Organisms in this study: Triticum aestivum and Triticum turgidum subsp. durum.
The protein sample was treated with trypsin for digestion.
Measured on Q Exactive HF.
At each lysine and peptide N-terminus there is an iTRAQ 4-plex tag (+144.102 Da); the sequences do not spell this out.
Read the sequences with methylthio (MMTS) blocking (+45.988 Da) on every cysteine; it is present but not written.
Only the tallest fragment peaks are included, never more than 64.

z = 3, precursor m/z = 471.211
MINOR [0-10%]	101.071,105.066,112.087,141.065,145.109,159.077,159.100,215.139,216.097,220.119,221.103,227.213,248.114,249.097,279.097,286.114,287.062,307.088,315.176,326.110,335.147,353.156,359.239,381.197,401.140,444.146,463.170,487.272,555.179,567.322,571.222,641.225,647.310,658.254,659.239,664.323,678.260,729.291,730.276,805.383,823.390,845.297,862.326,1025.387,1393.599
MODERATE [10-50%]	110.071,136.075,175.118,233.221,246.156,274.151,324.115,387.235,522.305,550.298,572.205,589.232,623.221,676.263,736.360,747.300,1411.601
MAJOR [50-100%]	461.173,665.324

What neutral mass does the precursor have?
Result 1410.611 Da; calc: (m/z − 1.00728) × 3.

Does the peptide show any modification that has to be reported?
No modification to report.

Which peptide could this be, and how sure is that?
* ELYDASQHCR, almost certain

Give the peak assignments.
- imm(Q), 101.07
- imm(H), 110.07
- imm(R-NH3), 112.09
- imm(Y), 136.08
- int(AS-H2O), 141.07
- whole tag, 145.11
- int(AS), 159.08
- y1, 175.12
- int(SQ), 216.10
- a1, 246.16
- b1, 274.15
- int(YD), 279.10
- int(HC), 287.06
- y2-NH3, 307.09
- y2, 324.12
- int(SQH-H2O), 335.15
- int(SQH), 353.16
- a2, 359.24
- b2, 387.24
- y3-NH3, 444.15
- y3, 461.17
- a3, 522.31
- b3, 550.30
- y4-H2O, 571.22
- y4-NH3, 572.21
- y4, 589.23
- b4-H2O, 647.31
- y5-H2O, 658.25
- y5-NH3, 659.24
- b4, 665.32
- y5, 676.26
- y6-H2O, 729.29
- y6-NH3, 730.28
- b5, 736.36
- y6, 747.30
- b6-H2O, 805.38
- b6, 823.39
- y7-NH3, 845.30
- y7, 862.33
- y8, 1025.39

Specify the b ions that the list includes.
b1, b2, b3, b4, b5 and b6.

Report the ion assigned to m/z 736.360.
The ion b5 accounts for m/z 736.360: the first 5 residues (ELYDA), charge 1+.

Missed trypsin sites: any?
No missed cleavages.